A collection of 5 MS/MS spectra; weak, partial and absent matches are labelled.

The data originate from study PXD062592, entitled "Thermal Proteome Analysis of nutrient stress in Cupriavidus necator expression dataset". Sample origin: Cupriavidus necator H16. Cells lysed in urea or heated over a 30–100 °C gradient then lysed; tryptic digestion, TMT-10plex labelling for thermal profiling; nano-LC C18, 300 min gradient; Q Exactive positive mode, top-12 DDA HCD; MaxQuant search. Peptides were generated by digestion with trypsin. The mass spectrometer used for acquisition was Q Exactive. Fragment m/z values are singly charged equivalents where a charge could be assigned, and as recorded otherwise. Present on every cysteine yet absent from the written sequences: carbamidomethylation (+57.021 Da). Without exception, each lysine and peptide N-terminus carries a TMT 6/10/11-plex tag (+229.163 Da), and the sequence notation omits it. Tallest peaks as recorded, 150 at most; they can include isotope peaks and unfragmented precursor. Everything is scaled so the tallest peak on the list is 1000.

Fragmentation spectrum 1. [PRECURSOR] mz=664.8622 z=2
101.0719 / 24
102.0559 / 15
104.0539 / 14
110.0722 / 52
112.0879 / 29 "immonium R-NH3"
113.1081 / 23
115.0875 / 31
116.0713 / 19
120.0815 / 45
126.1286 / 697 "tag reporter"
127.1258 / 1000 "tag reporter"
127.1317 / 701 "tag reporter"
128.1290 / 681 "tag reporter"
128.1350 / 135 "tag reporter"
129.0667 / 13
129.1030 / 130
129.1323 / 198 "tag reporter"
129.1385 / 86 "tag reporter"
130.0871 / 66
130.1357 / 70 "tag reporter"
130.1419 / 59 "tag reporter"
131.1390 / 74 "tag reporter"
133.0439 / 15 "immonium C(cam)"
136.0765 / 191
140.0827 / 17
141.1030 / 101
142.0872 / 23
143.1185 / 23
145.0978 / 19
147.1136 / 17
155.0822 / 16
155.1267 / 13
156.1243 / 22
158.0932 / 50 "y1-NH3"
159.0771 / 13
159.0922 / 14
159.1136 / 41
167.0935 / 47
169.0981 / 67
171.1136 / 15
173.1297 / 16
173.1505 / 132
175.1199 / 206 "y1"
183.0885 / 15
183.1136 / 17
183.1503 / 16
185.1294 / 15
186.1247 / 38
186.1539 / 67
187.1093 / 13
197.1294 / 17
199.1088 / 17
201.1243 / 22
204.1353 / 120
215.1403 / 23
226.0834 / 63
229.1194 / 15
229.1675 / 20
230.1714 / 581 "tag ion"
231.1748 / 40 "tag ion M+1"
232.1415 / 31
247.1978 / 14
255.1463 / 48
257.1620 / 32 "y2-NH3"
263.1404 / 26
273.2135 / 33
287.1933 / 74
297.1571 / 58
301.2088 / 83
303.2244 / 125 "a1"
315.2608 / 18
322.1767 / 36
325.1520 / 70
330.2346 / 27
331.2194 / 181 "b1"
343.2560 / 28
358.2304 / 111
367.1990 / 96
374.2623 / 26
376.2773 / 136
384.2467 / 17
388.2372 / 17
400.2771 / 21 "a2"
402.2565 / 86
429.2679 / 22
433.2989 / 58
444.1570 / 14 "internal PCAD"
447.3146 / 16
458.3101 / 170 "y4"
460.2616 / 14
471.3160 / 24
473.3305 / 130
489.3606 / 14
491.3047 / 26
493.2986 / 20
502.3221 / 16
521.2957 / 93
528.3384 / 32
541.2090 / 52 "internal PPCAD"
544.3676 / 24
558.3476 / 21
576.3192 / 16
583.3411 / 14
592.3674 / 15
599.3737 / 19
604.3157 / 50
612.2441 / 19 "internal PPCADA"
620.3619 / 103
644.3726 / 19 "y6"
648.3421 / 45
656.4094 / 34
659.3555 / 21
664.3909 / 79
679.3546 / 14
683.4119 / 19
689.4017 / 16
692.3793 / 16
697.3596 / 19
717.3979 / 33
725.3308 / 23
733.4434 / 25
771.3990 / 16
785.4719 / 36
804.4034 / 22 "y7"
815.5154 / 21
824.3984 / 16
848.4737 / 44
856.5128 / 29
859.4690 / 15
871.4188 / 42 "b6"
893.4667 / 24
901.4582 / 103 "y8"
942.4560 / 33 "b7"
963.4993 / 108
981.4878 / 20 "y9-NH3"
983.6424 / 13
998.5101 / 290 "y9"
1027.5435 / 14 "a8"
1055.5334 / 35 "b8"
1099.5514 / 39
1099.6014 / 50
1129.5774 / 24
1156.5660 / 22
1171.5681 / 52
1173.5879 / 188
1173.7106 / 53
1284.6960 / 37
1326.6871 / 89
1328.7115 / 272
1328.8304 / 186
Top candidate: TPPCADALVR (confident, 99%)

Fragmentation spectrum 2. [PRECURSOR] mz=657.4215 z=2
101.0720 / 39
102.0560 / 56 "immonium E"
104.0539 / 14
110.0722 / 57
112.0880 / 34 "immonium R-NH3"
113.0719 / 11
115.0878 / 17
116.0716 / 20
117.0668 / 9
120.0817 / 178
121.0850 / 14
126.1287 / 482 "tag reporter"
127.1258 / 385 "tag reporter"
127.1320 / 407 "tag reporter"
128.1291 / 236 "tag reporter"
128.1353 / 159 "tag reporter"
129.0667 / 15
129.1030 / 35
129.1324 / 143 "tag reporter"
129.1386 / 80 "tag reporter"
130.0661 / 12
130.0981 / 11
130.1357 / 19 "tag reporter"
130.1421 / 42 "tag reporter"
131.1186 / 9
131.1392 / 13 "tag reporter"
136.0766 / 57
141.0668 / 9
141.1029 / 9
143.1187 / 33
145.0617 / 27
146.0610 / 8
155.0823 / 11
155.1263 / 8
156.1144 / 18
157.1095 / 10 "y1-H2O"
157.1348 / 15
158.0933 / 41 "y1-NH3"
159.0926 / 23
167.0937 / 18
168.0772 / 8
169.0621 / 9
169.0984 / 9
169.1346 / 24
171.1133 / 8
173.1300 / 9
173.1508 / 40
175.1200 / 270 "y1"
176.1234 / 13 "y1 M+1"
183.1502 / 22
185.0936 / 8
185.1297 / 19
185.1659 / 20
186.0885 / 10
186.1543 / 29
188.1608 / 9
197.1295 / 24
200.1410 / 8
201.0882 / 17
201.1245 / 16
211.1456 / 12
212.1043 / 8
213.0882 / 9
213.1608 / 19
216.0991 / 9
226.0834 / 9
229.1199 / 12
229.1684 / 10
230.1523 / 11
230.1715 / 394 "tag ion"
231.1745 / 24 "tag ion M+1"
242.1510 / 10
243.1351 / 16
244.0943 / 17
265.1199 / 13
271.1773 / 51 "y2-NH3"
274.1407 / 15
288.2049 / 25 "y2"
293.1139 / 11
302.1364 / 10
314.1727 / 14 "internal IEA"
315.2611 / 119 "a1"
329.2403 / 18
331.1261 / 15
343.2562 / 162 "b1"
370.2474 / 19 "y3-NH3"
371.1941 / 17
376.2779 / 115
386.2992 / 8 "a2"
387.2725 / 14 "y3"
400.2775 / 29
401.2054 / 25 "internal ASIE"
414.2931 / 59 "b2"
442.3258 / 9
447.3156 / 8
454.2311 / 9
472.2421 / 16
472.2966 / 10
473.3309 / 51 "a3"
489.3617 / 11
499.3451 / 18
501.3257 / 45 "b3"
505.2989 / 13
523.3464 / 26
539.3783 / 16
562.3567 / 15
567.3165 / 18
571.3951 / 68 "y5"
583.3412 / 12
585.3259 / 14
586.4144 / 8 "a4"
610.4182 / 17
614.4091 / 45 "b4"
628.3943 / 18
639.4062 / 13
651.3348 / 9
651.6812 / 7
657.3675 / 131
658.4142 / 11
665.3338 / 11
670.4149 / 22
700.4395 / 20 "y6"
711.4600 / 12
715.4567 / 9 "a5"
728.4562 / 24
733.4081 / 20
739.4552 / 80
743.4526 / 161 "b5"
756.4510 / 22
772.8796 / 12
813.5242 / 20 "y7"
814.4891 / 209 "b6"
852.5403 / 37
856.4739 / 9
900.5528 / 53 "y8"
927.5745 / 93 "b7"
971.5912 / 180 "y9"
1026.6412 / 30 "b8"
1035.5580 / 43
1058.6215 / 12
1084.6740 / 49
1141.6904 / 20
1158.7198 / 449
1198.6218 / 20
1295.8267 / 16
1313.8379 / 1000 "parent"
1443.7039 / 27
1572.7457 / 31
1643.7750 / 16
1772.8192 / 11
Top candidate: IASIEAIVLR (confident, 99%)

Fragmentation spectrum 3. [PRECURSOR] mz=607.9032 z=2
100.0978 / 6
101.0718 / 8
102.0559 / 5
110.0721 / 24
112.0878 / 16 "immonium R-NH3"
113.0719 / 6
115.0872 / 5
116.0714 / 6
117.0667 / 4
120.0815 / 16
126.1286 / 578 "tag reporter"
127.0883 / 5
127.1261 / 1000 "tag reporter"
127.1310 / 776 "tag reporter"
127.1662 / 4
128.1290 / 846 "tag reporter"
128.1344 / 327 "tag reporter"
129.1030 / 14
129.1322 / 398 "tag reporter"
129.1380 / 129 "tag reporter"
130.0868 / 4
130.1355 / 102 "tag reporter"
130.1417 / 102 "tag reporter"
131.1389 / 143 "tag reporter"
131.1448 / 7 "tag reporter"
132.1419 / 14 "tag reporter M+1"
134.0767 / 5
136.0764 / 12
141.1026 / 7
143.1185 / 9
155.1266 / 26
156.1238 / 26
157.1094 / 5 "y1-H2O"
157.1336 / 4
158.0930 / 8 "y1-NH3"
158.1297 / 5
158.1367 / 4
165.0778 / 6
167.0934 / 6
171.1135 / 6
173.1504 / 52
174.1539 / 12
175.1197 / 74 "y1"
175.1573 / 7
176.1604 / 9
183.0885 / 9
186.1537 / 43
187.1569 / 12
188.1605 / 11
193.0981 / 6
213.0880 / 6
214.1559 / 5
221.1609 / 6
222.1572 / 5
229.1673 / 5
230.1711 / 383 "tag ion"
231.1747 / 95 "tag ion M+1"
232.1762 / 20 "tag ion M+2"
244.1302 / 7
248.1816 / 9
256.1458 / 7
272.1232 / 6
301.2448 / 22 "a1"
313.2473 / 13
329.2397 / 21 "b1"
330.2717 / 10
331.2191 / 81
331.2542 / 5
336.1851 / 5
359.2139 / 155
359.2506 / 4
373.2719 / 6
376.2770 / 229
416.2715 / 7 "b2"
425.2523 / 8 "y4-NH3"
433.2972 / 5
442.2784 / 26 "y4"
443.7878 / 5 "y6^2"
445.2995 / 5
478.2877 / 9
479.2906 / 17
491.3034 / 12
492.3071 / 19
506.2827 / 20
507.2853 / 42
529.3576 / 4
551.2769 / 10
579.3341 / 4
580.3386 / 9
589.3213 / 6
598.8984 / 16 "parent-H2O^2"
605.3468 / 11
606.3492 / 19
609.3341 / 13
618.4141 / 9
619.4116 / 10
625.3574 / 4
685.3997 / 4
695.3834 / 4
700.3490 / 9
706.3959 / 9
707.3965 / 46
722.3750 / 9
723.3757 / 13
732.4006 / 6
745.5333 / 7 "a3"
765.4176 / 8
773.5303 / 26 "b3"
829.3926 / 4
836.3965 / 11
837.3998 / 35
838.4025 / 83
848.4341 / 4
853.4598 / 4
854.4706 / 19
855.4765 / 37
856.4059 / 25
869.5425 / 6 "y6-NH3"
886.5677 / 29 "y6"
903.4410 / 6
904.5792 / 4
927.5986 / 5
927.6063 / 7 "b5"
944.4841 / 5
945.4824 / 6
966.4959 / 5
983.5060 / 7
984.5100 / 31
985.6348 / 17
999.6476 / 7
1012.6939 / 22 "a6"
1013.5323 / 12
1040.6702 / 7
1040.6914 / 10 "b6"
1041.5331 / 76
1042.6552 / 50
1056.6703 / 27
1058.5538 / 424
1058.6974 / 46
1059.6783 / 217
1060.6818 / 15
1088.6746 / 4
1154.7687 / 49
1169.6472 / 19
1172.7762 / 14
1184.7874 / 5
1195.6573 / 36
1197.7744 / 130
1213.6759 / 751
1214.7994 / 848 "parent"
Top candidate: VSKPGLR (tentative, 55%); else something unlisted (tentative, 45%)

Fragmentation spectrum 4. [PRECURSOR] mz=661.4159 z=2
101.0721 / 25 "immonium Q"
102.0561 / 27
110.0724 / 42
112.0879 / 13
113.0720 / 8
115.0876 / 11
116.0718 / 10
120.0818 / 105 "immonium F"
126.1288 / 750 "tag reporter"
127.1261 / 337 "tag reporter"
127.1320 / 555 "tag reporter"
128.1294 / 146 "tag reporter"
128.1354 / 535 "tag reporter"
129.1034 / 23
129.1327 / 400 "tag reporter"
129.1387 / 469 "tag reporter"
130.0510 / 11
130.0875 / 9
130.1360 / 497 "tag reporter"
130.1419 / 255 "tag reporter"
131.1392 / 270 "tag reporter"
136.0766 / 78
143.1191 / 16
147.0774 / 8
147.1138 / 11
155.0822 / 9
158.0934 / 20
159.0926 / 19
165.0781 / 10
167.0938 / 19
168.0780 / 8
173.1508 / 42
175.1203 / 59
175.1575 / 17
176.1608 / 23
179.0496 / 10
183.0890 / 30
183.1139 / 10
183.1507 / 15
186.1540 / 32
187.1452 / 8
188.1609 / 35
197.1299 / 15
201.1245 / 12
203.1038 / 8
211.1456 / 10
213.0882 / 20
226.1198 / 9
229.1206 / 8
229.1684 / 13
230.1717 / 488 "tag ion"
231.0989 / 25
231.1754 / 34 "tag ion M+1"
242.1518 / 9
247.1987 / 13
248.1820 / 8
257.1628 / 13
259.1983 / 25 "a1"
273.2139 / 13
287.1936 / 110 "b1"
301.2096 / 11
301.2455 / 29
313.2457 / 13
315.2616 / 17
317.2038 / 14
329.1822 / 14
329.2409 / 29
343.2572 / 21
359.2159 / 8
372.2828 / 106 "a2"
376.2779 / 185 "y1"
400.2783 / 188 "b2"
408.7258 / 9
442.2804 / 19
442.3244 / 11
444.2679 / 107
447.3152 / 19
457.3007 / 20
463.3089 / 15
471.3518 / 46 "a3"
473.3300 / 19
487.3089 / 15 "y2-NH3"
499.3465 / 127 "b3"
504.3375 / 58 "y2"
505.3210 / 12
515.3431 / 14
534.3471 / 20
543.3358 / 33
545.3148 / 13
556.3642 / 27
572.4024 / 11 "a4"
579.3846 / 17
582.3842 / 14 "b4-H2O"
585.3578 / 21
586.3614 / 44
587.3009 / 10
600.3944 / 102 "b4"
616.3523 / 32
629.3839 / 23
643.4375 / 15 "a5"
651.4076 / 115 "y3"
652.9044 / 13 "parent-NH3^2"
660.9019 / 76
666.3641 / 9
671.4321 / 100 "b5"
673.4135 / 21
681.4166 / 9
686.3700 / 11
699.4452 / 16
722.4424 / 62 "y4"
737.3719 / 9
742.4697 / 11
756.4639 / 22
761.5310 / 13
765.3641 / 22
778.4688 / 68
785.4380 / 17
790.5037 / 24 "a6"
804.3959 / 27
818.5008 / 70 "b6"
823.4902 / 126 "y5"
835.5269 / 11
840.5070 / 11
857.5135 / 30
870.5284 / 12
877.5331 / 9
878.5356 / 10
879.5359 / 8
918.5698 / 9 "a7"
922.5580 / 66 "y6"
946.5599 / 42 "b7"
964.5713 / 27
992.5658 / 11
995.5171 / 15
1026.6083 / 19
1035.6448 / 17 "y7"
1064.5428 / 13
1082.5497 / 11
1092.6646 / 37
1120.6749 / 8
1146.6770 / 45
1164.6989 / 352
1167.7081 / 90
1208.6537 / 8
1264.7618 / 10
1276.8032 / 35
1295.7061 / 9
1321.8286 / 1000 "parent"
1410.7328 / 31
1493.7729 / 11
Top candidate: GLVTAFQK (confident, 99%)

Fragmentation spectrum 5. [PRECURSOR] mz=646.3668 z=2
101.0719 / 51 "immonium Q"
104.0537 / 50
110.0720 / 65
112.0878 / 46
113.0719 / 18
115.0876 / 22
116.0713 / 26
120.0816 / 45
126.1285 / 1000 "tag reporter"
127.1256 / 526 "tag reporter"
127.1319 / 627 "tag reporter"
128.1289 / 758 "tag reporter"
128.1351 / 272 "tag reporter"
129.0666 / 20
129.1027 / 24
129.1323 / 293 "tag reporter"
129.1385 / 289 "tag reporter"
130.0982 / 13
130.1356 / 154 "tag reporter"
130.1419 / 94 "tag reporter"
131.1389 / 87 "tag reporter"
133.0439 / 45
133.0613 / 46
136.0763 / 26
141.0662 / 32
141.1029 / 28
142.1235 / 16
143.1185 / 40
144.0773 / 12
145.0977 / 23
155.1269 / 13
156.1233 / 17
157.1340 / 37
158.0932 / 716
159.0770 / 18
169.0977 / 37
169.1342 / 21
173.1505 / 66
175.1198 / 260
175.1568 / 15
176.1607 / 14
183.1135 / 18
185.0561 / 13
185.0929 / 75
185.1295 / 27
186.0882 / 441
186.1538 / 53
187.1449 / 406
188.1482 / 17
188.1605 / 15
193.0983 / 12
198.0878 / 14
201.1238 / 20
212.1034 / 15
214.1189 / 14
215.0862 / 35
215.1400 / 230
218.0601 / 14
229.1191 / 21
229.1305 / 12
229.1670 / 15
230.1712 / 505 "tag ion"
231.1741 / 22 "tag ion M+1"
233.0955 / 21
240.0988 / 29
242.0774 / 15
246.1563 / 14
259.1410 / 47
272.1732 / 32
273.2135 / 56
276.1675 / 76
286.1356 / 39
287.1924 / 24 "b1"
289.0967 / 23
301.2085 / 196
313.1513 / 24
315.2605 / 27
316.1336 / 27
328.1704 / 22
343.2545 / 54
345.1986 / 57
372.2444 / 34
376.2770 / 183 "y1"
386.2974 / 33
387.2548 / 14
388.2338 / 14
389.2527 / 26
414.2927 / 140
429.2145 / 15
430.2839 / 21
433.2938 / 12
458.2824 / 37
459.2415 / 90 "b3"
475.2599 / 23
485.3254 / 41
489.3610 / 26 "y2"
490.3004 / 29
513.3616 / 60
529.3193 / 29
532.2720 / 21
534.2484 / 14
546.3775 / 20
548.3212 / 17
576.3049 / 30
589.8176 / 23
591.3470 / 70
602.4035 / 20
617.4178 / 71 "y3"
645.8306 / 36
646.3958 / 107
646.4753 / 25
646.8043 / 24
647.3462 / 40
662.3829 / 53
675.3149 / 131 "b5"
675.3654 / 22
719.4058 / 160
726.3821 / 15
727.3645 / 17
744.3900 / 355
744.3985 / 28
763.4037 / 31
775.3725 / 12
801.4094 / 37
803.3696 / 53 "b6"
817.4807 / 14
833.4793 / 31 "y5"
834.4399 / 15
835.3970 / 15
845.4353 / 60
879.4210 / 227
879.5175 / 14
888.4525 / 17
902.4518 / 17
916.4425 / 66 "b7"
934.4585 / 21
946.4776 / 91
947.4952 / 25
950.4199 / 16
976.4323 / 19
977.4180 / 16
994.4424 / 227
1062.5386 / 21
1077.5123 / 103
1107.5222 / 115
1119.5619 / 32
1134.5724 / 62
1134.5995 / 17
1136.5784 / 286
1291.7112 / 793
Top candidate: GGDTDQLK (fairly confident, 90%)